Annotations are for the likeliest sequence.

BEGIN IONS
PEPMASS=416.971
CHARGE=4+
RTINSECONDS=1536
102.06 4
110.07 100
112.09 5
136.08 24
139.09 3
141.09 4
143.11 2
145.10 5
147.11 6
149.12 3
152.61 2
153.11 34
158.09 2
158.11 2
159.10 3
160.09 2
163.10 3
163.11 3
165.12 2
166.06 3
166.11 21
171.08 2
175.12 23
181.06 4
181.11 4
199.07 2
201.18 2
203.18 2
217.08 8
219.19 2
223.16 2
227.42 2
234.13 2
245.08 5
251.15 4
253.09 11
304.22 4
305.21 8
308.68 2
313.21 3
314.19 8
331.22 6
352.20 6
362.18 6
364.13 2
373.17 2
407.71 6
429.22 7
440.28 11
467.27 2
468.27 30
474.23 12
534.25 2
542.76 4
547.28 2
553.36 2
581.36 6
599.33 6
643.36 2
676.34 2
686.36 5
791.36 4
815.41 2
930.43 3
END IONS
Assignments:
175.12 y1
331.22 y2
166.11 y2++
308.68 y5++
352.20 y6++
474.23 y8++
542.76 y9++
362.18 y9+++
468.27 b1
581.36 b2
158.09 y1-NH3
313.21 y2-H2O
314.19 y2-NH3
429.22 y3-NH3
599.33 y5-NH3
686.36 y6-NH3
815.41 y7-NH3
407.71 y7-H2O++
930.43 y8-NH3
534.25 y9-NH3++
440.28 a1
553.36 a2
199.07 int. ES-H2O
217.08 int. ES
223.16 int. LH-CO
245.08 int. DE
251.15 int. LH
253.09 int. HD
373.17 int. SGLN(deam)
102.06 imm E
110.07 imm H
112.09 imm R-NH3
136.08 imm Y
Proposed sequence: (itraq8)-YLHDESGLN(deam)RR
Certainty: 99%
Alternative assignments: -
Chemical formula: C64[13C]7H113N22[15N]O23
Calculated monoisotopic mass: 1663.8585 Da
Intensity explained: 74%
Taxon: Capra hircus

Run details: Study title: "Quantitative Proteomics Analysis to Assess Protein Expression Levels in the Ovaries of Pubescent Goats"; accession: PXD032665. The sample is from Capra hircus. Recorded for this sample: strain: Anhui white goat; material: ovary; itraq mix: prepubertal and pubertal ovaries. Digestion: trypsin. Spectrometer: Q Exactive HF.